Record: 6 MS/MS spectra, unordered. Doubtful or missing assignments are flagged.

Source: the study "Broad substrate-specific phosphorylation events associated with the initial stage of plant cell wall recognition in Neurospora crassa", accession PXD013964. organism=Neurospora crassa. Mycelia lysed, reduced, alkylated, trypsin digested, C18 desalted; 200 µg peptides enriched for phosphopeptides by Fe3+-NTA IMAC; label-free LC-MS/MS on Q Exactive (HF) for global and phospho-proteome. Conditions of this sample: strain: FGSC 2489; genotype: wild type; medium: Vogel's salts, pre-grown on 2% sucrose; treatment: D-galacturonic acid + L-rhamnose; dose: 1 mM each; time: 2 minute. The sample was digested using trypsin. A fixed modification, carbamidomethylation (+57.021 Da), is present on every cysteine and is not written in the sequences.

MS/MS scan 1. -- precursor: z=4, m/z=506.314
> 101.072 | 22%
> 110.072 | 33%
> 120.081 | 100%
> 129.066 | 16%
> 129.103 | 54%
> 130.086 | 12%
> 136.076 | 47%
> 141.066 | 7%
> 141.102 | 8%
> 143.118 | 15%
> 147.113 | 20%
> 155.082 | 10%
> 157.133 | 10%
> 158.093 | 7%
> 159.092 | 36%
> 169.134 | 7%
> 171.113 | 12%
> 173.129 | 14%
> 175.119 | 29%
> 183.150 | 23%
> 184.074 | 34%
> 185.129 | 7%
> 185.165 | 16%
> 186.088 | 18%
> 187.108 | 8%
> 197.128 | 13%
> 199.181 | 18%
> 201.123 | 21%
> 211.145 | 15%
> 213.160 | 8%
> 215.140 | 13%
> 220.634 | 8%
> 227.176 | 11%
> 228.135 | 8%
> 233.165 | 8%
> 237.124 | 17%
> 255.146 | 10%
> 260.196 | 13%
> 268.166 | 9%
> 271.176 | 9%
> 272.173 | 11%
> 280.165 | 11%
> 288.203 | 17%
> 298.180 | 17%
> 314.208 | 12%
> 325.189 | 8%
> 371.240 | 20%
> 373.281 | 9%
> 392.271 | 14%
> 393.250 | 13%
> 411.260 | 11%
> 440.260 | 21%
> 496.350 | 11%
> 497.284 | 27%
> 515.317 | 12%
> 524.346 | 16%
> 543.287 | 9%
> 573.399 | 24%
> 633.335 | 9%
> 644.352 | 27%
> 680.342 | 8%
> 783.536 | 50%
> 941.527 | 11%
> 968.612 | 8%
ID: TKVSVLGAAGGIGQPLSLLLK
Conf.: 90%
Monoisotopic mass: 2021.2249 Da
Neutral mass: 2021.227 Da
Peptide ends: one end was not made by the enzyme
Fragment ions:
> 101.072 | 22% (immonium Q)
> 110.072 | 33% (?)
> 120.081 | 100% (?)
> 129.066 | 16% (?)
> 129.103 | 54% (y1-H2O)
> 130.086 | 12% (y1-NH3)
> 136.076 | 47% (?)
> 141.066 | 7% (?)
> 141.102 | 8% (?)
> 143.118 | 15% (?)
> 147.113 | 20% (y1)
> 155.082 | 10% (?)
> 157.133 | 10% (?)
> 158.093 | 7% (?)
> 159.092 | 36% (?)
> 169.134 | 7% (?)
> 171.113 | 12% (?)
> 173.129 | 14% (?)
> 175.119 | 29% (?)
> 183.150 | 23% (?)
> 184.074 | 34% (?)
> 185.129 | 7% (?)
> 185.165 | 16% (?)
> 186.088 | 18% (?)
> 187.108 | 8% (?)
> 197.128 | 13% (?)
> 199.181 | 18% (?)
> 201.123 | 21% (?)
> 211.145 | 15% (?)
> 213.160 | 8% (?)
> 215.140 | 13% (?)
> 220.634 | 8% (?)
> 227.176 | 11% (?)
> 228.135 | 8% (?)
> 233.165 | 8% (?)
> 237.124 | 17% (?)
> 255.146 | 10% (?)
> 260.196 | 13% (y2)
> 268.166 | 9% (?)
> 271.176 | 9% (?)
> 272.173 | 11% (?)
> 280.165 | 11% (?)
> 288.203 | 17% (?)
> 298.180 | 17% (?)
> 314.208 | 12% (?)
> 325.189 | 8% (?)
> 371.240 | 20% (?)
> 373.281 | 9% (y3)
> 392.271 | 14% (y7 2+)
> 393.250 | 13% (?)
> 411.260 | 11% (?)
> 440.260 | 21% (?)
> 496.350 | 11% (?)
> 497.284 | 27% (?)
> 515.317 | 12% (b5)
> 524.346 | 16% (?)
> 543.287 | 9% (?)
> 573.399 | 24% (y5)
> 633.335 | 9% (?)
> 644.352 | 27% (?)
> 680.342 | 8% (?)
> 783.536 | 50% (y7)
> 941.527 | 11% (b11)
> 968.612 | 8% (y9)

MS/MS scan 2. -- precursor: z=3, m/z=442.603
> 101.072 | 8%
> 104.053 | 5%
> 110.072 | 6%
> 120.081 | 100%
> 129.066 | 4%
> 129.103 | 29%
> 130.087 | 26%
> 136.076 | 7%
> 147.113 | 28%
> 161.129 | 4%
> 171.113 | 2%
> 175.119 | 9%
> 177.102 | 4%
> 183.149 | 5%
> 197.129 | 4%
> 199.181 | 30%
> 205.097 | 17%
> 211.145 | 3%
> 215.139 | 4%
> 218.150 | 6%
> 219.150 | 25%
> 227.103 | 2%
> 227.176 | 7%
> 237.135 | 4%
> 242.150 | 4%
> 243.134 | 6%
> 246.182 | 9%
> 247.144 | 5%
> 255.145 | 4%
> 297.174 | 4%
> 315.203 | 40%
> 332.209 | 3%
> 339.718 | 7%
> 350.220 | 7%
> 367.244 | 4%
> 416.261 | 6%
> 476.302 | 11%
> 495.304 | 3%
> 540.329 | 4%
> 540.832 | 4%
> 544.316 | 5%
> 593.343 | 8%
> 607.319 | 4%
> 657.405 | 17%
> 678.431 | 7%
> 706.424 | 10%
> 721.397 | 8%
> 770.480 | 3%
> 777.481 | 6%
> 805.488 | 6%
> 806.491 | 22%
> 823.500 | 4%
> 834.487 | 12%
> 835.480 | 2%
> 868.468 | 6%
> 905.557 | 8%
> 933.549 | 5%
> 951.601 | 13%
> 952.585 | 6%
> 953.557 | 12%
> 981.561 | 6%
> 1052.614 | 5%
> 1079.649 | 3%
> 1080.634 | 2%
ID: no confident match
Neutral mass: 1324.787 Da

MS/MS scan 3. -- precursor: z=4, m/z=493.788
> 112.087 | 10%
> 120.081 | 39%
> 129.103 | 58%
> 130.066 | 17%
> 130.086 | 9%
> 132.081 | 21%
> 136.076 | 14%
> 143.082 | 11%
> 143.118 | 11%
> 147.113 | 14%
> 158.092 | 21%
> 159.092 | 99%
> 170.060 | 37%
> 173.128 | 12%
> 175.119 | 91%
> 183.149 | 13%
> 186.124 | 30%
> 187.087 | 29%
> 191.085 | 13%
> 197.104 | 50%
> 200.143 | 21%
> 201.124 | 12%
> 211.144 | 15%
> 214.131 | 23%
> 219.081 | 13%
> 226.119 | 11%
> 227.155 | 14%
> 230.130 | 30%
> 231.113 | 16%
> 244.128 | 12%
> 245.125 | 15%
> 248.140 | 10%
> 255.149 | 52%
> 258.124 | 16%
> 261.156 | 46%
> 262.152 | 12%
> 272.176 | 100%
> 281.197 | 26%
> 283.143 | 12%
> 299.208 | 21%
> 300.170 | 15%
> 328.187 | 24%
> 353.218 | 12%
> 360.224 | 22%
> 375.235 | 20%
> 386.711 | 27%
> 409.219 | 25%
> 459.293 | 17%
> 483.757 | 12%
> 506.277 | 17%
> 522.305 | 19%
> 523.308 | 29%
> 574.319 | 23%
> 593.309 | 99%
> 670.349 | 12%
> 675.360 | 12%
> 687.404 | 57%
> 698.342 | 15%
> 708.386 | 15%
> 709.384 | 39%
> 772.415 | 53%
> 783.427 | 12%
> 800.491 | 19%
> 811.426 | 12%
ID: GKLPIIDKEGNLVSMISR with an M+2 precursor
Conf.: 85%
Not ruled out: something else 15%
Monoisotopic mass: 1969.1030 Da
Neutral mass: 1971.123 Da (M+2 peak)
Fragment ions:
> 112.087 | 10% (immonium R-NH3)
> 120.081 | 39% (?)
> 129.103 | 58% (?)
> 130.066 | 17% (?)
> 130.086 | 9% (?)
> 132.081 | 21% (?)
> 136.076 | 14% (?)
> 143.082 | 11% (?)
> 143.118 | 11% (?)
> 147.113 | 14% (?)
> 158.092 | 21% (y1-NH3)
> 159.092 | 99% (?)
> 170.060 | 37% (?)
> 173.128 | 12% (?)
> 175.119 | 91% (y1)
> 183.149 | 13% (?)
> 186.124 | 30% (b2)
> 187.087 | 29% (?)
> 191.085 | 13% (?)
> 197.104 | 50% (?)
> 200.143 | 21% (?)
> 201.124 | 12% (?)
> 211.144 | 15% (?)
> 214.131 | 23% (?)
> 219.081 | 13% (?)
> 226.119 | 11% (?)
> 227.155 | 14% (?)
> 230.130 | 30% (?)
> 231.113 | 16% (?)
> 244.128 | 12% (?)
> 245.125 | 15% (y2-NH3)
> 248.140 | 10% (?)
> 255.149 | 52% (?)
> 258.124 | 16% (?)
> 261.156 | 46% (?)
> 262.152 | 12% (y2)
> 272.176 | 100% (?)
> 281.197 | 26% (b3-H2O)
> 283.143 | 12% (?)
> 299.208 | 21% (b3)
> 300.170 | 15% (?)
> 328.187 | 24% (?)
> 353.218 | 12% (?)
> 360.224 | 22% (b7-H2O 2+)
> 375.235 | 20% (y3)
> 386.711 | 27% (?)
> 409.219 | 25% (?)
> 459.293 | 17% (?)
> 483.757 | 12% (?)
> 506.277 | 17% (y4)
> 522.305 | 19% (?)
> 523.308 | 29% (?)
> 574.319 | 23% (?)
> 593.309 | 99% (y5)
> 670.349 | 12% (?)
> 675.360 | 12% (?)
> 687.404 | 57% (?)
> 698.342 | 15% (?)
> 708.386 | 15% (?)
> 709.384 | 39% (?)
> 772.415 | 53% (?)
> 783.427 | 12% (?)
> 800.491 | 19% (?)
> 811.426 | 12% (?)

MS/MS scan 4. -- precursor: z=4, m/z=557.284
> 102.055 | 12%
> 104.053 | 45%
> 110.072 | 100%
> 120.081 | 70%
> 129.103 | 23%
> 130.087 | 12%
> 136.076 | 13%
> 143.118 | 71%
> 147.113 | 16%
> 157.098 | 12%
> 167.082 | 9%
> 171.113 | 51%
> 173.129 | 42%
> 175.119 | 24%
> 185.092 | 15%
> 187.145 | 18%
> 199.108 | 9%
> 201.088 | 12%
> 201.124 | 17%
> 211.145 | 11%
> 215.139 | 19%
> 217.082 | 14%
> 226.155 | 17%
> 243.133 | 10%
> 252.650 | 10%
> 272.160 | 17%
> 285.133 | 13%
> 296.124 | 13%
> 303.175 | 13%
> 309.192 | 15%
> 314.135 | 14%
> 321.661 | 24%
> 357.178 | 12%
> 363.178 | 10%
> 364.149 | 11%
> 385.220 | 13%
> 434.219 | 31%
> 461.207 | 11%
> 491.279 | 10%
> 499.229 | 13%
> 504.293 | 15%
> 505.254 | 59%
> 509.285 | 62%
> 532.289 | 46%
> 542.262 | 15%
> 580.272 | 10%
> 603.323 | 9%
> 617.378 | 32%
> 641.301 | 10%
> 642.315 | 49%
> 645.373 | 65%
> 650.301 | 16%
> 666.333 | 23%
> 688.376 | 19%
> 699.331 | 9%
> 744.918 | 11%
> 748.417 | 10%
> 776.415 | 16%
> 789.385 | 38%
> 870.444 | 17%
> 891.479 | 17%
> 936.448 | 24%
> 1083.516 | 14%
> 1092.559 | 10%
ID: VREFLMAEIEHFVDPAGHK with an M+1 precursor
Conf.: 90%
Monoisotopic mass: 2224.1099 Da
Neutral mass: 2225.107 Da (M+1 peak)
Fragment ions:
> 102.055 | 12% (immonium E)
> 104.053 | 45% (immonium M)
> 110.072 | 100% (immonium H)
> 120.081 | 70% (b2-NH3 2+)
> 129.103 | 23% (y1-H2O)
> 130.087 | 12% (y1-NH3)
> 136.076 | 13% (?)
> 143.118 | 71% (?)
> 147.113 | 16% (y1)
> 157.098 | 12% (?)
> 167.082 | 9% (?)
> 171.113 | 51% (?)
> 173.129 | 42% (?)
> 175.119 | 24% (?)
> 185.092 | 15% (?)
> 187.145 | 18% (?)
> 199.108 | 9% (?)
> 201.088 | 12% (?)
> 201.124 | 17% (?)
> 211.145 | 11% (?)
> 215.139 | 19% (?)
> 217.082 | 14% (?)
> 226.155 | 17% (?)
> 243.133 | 10% (?)
> 252.650 | 10% (?)
> 272.160 | 17% (?)
> 285.133 | 13% (?)
> 296.124 | 13% (?)
> 303.175 | 13% (?)
> 309.192 | 15% (?)
> 314.135 | 14% (?)
> 321.661 | 24% (?)
> 357.178 | 12% (?)
> 363.178 | 10% (internal-PAGH)
> 364.149 | 11% (?)
> 385.220 | 13% (b3)
> 434.219 | 31% (?)
> 461.207 | 11% (?)
> 491.279 | 10% (?)
> 499.229 | 13% (internal-HFVD)
> 504.293 | 15% (a4)
> 505.254 | 59% (?)
> 509.285 | 62% (y5)
> 532.289 | 46% (b4)
> 542.262 | 15% (?)
> 580.272 | 10% (?)
> 603.323 | 9% (?)
> 617.378 | 32% (a5)
> 641.301 | 10% (?)
> 642.315 | 49% (?)
> 645.373 | 65% (b5)
> 650.301 | 16% (?)
> 666.333 | 23% (?)
> 688.376 | 19% (?)
> 699.331 | 9% (?)
> 744.918 | 11% (?)
> 748.417 | 10% (a6)
> 776.415 | 16% (b6)
> 789.385 | 38% (?)
> 870.444 | 17% (y8)
> 891.479 | 17% (?)
> 936.448 | 24% (?)
> 1083.516 | 14% (?)
> 1092.559 | 10% (?)

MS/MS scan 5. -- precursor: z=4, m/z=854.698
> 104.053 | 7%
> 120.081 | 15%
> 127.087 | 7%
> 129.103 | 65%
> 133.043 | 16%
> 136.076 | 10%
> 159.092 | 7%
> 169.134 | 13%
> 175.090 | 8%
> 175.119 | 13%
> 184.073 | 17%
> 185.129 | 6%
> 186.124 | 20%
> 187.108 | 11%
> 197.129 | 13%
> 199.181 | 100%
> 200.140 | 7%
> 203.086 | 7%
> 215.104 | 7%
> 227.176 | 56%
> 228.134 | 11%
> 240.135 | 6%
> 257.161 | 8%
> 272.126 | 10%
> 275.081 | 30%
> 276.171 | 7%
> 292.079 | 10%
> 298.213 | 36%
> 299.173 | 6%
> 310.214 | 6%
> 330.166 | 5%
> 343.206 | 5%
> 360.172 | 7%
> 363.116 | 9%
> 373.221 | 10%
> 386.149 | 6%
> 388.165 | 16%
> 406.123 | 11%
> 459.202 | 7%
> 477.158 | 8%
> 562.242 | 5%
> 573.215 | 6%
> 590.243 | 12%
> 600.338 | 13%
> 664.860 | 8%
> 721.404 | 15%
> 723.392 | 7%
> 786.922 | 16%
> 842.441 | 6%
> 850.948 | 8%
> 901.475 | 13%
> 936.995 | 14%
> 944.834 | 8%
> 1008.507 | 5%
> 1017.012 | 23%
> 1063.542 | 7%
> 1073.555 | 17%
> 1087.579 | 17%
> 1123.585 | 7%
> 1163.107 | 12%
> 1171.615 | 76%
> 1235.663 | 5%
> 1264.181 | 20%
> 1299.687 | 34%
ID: IIAMCNIAGKPVICATQMLESMIKNPRPTR with an M+2 precursor
Conf.: 95%
Monoisotopic mass: 3412.7638 Da
Neutral mass: 3414.763 Da (M+2 peak)
Fragment ions:
> 104.053 | 7% (immonium M)
> 120.081 | 15% (?)
> 127.087 | 7% (?)
> 129.103 | 65% (?)
> 133.043 | 16% (immonium C(cam))
> 136.076 | 10% (?)
> 159.092 | 7% (?)
> 169.134 | 13% (internal-PV-CO)
> 175.090 | 8% (internal-AM-CO)
> 175.119 | 13% (y1)
> 184.073 | 17% (?)
> 185.129 | 6% (internal-IA)
> 186.124 | 20% (internal-GK)
> 187.108 | 11% (?)
> 197.129 | 13% (internal-PV)
> 199.181 | 100% (a2)
> 200.140 | 7% (internal-NI-CO)
> 203.086 | 7% (internal-AM)
> 215.104 | 7% (?)
> 227.176 | 56% (b2)
> 228.134 | 11% (internal-NI)
> 240.135 | 6% (?)
> 257.161 | 8% (internal-AGK)
> 272.126 | 10% (?)
> 275.081 | 30% (internal-CN)
> 276.171 | 7% (y2)
> 292.079 | 10% (internal-MC)
> 298.213 | 36% (b3)
> 299.173 | 6% (internal-NIA)
> 310.214 | 6% (internal-PVI)
> 330.166 | 5% (internal-LES)
> 343.206 | 5% (?)
> 360.172 | 7% (?)
> 363.116 | 9% (internal-AMC)
> 373.221 | 10% (y3)
> 386.149 | 6% (?)
> 388.165 | 16% (internal-CNI)
> 406.123 | 11% (internal-MCN)
> 459.202 | 7% (internal-CNIA)
> 477.158 | 8% (internal-AMCN)
> 562.242 | 5% (?)
> 573.215 | 6% (?)
> 590.243 | 12% (?)
> 600.338 | 13% (y10 2+)
> 664.860 | 8% (y11 2+)
> 721.404 | 15% (y12 2+)
> 723.392 | 7% (y6-NH3)
> 786.922 | 16% (y13 2+)
> 842.441 | 6% (y14-NH3 2+)
> 850.948 | 8% (y14 2+)
> 901.475 | 13% (y15 2+)
> 936.995 | 14% (y16 2+)
> 944.834 | 8% (?)
> 1008.507 | 5% (y17-NH3 2+)
> 1017.012 | 23% (y17 2+)
> 1063.542 | 7% (?)
> 1073.555 | 17% (y18 2+)
> 1087.579 | 17% (?)
> 1123.585 | 7% (?)
> 1163.107 | 12% (y20-NH3 2+)
> 1171.615 | 76% (y20 2+)
> 1235.663 | 5% (y21 2+)
> 1264.181 | 20% (y22 2+)
> 1299.687 | 34% (y23 2+)

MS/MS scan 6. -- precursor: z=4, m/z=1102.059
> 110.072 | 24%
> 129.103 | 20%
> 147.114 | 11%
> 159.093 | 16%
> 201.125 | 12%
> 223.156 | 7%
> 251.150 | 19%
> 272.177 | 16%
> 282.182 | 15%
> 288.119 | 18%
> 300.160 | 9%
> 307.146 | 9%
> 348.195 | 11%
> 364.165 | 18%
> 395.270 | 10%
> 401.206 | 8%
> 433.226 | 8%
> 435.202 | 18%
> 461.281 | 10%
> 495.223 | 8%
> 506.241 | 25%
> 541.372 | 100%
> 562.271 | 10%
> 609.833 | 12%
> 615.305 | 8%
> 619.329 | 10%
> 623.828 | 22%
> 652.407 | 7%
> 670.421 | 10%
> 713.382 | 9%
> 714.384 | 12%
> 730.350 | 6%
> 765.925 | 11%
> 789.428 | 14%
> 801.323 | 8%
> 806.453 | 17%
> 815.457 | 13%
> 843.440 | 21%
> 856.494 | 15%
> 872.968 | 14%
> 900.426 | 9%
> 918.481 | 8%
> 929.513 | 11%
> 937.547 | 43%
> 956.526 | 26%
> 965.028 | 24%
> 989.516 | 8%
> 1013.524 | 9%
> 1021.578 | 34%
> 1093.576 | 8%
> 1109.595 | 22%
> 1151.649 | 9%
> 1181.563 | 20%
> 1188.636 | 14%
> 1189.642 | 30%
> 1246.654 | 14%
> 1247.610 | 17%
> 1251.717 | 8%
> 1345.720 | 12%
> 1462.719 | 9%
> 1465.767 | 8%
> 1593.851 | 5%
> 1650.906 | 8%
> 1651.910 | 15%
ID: WIEGARPWLHVGKVDIALPCATQNEVSKEEAEGLLAAGCK with an M+2 precursor
Conf.: 90%
Monoisotopic mass: 4402.2202 Da
Neutral mass: 4404.207 Da (M+2 peak)
Fragment ions:
> 110.072 | 24% (immonium H)
> 129.103 | 20% (y1-H2O)
> 147.114 | 11% (y1)
> 159.093 | 16% (immonium W)
> 201.125 | 12% (?)
> 223.156 | 7% (internal-LH-CO)
> 251.150 | 19% (internal-LH)
> 272.177 | 16% (a2)
> 282.182 | 15% (internal-ALP)
> 288.119 | 18% (?)
> 300.160 | 9% (?)
> 307.146 | 9% (y2)
> 348.195 | 11% (?)
> 364.165 | 18% (y3)
> 395.270 | 10% (internal-IALP)
> 401.206 | 8% (?)
> 433.226 | 8% (?)
> 435.202 | 18% (y4)
> 461.281 | 10% (?)
> 495.223 | 8% (?)
> 506.241 | 25% (y5)
> 541.372 | 100% (?)
> 562.271 | 10% (?)
> 609.833 | 12% (?)
> 615.305 | 8% (b10-NH3 2+)
> 619.329 | 10% (y6)
> 623.828 | 22% (b10 2+)
> 652.407 | 7% (?)
> 670.421 | 10% (?)
> 713.382 | 9% (b6)
> 714.384 | 12% (b6 isotope)
> 730.350 | 6% (?)
> 765.925 | 11% (b13 2+)
> 789.428 | 14% (y8)
> 801.323 | 8% (?)
> 806.453 | 17% (b14-H2O 2+)
> 815.457 | 13% (b14 2+)
> 843.440 | 21% (?)
> 856.494 | 15% (?)
> 872.968 | 14% (b15 2+)
> 900.426 | 9% (?)
> 918.481 | 8% (y9)
> 929.513 | 11% (b16 2+)
> 937.547 | 43% (?)
> 956.526 | 26% (b17-NH3 2+)
> 965.028 | 24% (b17 2+)
> 989.516 | 8% (y10)
> 1013.524 | 9% (?)
> 1021.578 | 34% (b18 2+)
> 1093.576 | 8% (?)
> 1109.595 | 22% (b9)
> 1151.649 | 9% (?)
> 1181.563 | 20% (y22 2+)
> 1188.636 | 14% (?)
> 1189.642 | 30% (?)
> 1246.654 | 14% (b10)
> 1247.610 | 17% (y12)
> 1251.717 | 8% (?)
> 1345.720 | 12% (b11)
> 1462.719 | 9% (y14)
> 1465.767 | 8% (?)
> 1593.851 | 5% (?)
> 1650.906 | 8% (?)
> 1651.910 | 15% (?)